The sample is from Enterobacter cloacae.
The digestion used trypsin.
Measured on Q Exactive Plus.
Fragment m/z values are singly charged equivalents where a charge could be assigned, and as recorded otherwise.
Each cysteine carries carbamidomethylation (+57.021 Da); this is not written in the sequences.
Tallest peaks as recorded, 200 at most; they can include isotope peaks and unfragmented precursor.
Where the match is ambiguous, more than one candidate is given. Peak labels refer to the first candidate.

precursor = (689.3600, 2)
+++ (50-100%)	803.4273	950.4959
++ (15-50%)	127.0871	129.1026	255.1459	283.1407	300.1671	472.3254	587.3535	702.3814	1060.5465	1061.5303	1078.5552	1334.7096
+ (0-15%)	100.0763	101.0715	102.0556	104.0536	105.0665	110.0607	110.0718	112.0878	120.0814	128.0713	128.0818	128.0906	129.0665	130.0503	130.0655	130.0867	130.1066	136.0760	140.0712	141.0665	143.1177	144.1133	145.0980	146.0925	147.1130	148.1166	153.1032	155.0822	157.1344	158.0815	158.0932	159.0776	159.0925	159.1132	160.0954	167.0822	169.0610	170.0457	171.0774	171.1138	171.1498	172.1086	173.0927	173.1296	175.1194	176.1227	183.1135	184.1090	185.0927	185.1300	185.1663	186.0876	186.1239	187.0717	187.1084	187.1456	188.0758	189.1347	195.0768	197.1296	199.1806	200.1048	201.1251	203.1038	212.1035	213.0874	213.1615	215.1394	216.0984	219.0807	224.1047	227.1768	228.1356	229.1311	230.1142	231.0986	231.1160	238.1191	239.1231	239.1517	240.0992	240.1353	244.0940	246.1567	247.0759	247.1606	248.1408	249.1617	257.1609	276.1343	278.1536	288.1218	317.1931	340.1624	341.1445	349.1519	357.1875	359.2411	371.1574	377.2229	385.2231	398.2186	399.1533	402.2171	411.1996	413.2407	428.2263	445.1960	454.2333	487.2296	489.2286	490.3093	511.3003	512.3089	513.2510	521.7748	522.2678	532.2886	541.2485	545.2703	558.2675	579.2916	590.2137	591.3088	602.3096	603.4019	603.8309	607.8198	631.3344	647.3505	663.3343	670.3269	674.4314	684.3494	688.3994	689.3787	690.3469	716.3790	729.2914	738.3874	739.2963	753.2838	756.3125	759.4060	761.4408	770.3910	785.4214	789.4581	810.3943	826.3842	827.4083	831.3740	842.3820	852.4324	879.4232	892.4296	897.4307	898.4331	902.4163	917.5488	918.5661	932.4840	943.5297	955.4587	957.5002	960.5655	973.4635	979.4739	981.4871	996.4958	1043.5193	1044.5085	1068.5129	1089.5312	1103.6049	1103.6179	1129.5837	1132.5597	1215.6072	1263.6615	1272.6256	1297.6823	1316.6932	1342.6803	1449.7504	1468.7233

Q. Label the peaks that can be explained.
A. y1 at 175.1194, y2 at 246.1567, y3 at 359.2411, y4 at 472.3254, y5 at 587.3535, y6 at 702.3814, y7 at 803.4273, y7^2+ at 402.2171, y8 at 950.4959, y9 at 1078.5552, b2 at 129.0665, b3 at 300.1671, b4 at 428.2263, b10 at 1132.5597, b11^2+ at 602.3096, y1-NH3 at 158.0932, y2-NH3 at 229.1311, y7-H2O at 785.4214, y8-H2O at 932.4840, y9-H2O at 1060.5465, y9-NH3 at 1061.5303, b3-NH3 at 283.1407, b4-NH3 at 411.1996, b5-NH3 at 558.2675, a2 at 101.0715, int(IA-CO) at 157.1344, int(IA) at 185.1300, int(LI-CO) at 199.1806, int(LI) at 227.1768, int(QF-CO) at 248.1408, int(QF) at 276.1343, int(GK[Carbamyl]Q) at 357.1875, int(DLIA) at 413.2407, int(TDDL) at 445.1960, imm(R-NH3) at 112.0878, imm(F) at 120.0814, y1 M+1 at 176.1227, y2 M+1 at 247.1606

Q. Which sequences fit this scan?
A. AGK[Carbamyl]QFTDDLIAR
Posterior probability: 85%

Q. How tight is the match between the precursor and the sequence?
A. Compared with the calculated m/z (689.3597), the error amounts to +0.4 ppm.